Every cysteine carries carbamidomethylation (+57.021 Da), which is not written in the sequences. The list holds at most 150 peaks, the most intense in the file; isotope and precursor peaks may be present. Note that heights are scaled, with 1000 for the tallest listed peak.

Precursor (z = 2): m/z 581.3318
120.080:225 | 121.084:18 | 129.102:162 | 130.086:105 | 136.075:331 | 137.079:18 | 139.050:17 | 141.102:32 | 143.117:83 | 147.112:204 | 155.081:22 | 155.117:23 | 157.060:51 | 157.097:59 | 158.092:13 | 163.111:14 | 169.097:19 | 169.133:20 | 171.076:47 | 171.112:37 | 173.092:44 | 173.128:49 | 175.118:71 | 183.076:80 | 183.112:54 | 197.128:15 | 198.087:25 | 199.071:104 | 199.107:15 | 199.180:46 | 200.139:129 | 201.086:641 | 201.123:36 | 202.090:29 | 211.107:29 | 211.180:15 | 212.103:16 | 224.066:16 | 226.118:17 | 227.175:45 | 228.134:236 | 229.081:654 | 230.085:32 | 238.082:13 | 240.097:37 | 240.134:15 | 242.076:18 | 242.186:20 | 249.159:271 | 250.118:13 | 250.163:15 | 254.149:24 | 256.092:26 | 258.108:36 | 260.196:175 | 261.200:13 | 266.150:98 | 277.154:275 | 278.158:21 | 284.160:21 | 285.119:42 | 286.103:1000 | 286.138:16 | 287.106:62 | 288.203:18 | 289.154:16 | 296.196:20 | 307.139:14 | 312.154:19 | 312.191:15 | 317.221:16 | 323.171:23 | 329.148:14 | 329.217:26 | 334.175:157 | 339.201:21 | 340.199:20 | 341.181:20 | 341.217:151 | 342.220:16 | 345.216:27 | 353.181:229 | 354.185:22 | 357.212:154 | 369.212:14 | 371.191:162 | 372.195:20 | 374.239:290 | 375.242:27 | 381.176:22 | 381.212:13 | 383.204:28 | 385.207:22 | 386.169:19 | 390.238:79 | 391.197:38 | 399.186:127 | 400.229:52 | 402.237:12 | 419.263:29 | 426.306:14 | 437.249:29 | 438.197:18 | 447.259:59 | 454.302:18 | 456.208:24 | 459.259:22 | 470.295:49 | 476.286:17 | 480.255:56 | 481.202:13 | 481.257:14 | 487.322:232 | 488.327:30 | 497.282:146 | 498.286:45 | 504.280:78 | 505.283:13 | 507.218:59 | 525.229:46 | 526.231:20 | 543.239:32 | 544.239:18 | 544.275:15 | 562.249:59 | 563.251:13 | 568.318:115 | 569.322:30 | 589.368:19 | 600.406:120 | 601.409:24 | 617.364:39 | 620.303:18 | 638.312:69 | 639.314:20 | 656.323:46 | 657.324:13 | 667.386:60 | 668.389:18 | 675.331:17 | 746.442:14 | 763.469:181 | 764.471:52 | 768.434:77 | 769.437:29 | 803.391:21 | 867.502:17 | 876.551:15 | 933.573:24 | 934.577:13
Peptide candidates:
1) (+26.02)-SDGIYIINLK (probable)
Modified residues: an acetaldehyde adduct on the N-terminus
Calculated monoisotopic mass: 1160.6441 Da
Mass error: +4.2 ppm
Matched intensity: 67%
Cleavages seen: 8 of 9
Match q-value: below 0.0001
Residues whose order the peaks leave open: S1-D2
Fragment matches:
  129.10 y1-H2O
  130.09 y1-NH3
  136.08 imm. Y
  137.08 imm. Y M+1
  143.12 internal GI-CO
  147.11 y1
  171.11 internal GI
  199.18 internal II-CO
  200.14 internal IN-CO
  201.09 a2
  202.09 a2 M+1
  227.18 internal II
  228.13 internal IN
  229.08 b2
  230.09 b2 M+1
  242.19 y2-H2O
  249.16 internal IY-CO
  250.16 internal IY-CO M+1
  258.11 a3
  260.20 y2
  261.20 y2 M+1
  277.15 internal IY
  278.16 internal IY M+1
  286.10 b3
  286.14 internal DGI
  287.11 b3 M+1
  334.18 internal GIY
  341.22 internal IIN
  342.22 internal IIN M+1
  357.21 y3-NH3
  371.19 a4
  372.20 a4 M+1
  374.24 y3
  375.24 y3 M+1
  381.18 b4-H2O
  390.24 internal IYI
  399.19 b4
  447.26 internal GIYI
  454.30 internal IINL
  470.30 y4-NH3
  487.32 y4
  488.33 y4 M+1
  504.28 internal YIIN
  505.28 internal YIIN M+1
  562.25 b5
  563.25 b5 M+1
  600.41 y5
  601.41 y5 M+1
  675.33 b6
  746.44 y6-NH3
  763.47 y6
  764.47 y6 M+1
  876.55 y7
  933.57 y8
  934.58 y8 M+1

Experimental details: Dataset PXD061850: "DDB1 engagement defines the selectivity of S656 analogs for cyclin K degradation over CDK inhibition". The sample is from Homo sapiens. Recorded for this sample: strain: OCI-AML5; material: cells. Digestion enzyme: trypsin. Precursors were fragmented using HCD; instrument: Q Exactive HF.